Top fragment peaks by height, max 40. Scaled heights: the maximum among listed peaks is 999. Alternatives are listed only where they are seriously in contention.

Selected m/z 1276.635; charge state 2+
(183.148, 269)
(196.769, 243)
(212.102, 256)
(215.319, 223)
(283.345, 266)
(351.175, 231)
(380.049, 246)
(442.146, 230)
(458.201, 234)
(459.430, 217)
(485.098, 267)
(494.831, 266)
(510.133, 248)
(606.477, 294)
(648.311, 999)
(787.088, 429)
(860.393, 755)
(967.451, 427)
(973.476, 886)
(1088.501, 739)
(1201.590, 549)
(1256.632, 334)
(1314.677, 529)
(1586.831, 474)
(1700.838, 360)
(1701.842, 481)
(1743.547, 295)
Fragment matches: y5 = 648.311; y7 +PD = 860.393; y8 +I = 973.476; y9 +D = 1088.501; y10 +I = 1201.590; y11 +L = 1314.677; y15 = 1700.838; b9 = 967.451; y15 isotope = 1701.842
Plausible peptides:
1. SVSVDLNHDASLLIDIPDALC(+57.02)ER	probable, 90%
Calculated mass: 2551.2588 Da
Matched intensity: 53%
Backbone bonds with an ion: 8 of 22
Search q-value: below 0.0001

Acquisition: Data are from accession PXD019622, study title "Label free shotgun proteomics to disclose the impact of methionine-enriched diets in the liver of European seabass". The sample was obtained from Dicentrarchus labrax. Sample conditions: material: liver; time: 85 days of feeding. Enzymatic digestion was performed using trypsin. Instrument used: Q Exactive.